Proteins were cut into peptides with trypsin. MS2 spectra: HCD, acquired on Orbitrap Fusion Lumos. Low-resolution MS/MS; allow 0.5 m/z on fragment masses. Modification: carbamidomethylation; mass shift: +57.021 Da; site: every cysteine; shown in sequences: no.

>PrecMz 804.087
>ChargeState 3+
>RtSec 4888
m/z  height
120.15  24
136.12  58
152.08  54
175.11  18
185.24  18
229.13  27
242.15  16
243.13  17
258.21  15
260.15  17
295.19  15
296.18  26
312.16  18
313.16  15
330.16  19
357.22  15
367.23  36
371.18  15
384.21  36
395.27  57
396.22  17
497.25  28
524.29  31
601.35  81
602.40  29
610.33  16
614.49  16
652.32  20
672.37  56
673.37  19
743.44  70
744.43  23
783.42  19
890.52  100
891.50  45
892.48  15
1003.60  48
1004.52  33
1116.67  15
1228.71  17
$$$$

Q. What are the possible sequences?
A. (pyro)-QALVEQMQPGSAALIFAAPEVTR (prob. 99%)

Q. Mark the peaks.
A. 890.52 y8, 601.35 y5, 743.44 y7, 395.27 b4, 672.37 y6, 1003.60 y9, 891.50 y8 iso1, 1004.52 y9 iso1, 524.29 b5, 602.40 y5 iso1, 296.18 b3, 120.15 F immonium, 744.43 y7 iso1, 652.32 b6, 783.42 b7, 175.11 y1, 396.22 b4 iso1, 258.21 y2-H2O, 1116.67 y10, 357.22 y3-H2O

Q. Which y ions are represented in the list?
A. y1, y5, y6, y7, y8, y9 and y10.

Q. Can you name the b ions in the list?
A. b3, b4, b5, b6 and b7.

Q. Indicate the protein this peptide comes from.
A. Xaa-Pro aminopeptidase (pepP, P15034), residues 14 to 36.